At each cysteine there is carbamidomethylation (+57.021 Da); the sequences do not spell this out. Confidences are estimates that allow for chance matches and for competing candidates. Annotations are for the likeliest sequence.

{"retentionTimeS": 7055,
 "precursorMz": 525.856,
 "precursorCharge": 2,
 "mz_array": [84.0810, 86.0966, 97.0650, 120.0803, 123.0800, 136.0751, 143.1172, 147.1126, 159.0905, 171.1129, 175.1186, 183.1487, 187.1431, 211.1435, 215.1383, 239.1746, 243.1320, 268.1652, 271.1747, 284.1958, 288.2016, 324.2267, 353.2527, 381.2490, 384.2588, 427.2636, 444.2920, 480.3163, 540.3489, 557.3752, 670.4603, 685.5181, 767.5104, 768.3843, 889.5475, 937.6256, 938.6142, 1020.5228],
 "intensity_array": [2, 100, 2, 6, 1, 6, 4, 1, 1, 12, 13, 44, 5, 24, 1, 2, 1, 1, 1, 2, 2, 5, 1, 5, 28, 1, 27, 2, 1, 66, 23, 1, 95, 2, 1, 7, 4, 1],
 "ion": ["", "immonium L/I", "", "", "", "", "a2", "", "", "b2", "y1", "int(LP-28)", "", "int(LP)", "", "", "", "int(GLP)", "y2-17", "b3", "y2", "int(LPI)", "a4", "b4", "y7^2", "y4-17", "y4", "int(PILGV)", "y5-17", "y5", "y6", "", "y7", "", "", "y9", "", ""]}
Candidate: LGLPILGVIR
Conf.: near certain
Modified residues: none
Chemical formula: C50H91N13O11
Calculated monoisotopic mass: 1049.6961 Da
Cleavages seen: 8 of 9
Precursor neutral mass: 1049.697 Da
Residues whose order the peaks leave open: G7-V8

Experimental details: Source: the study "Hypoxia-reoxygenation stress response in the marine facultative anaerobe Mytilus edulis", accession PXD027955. The biological source of the sample is Mytilus edulis. Recorded for this sample: material: digestive gland mitochondria; extract: phosphoprotein enrichment; treatment: normoxic control. Peptides were produced with trypsin as the protease. MS/MS acquired on Q Exactive.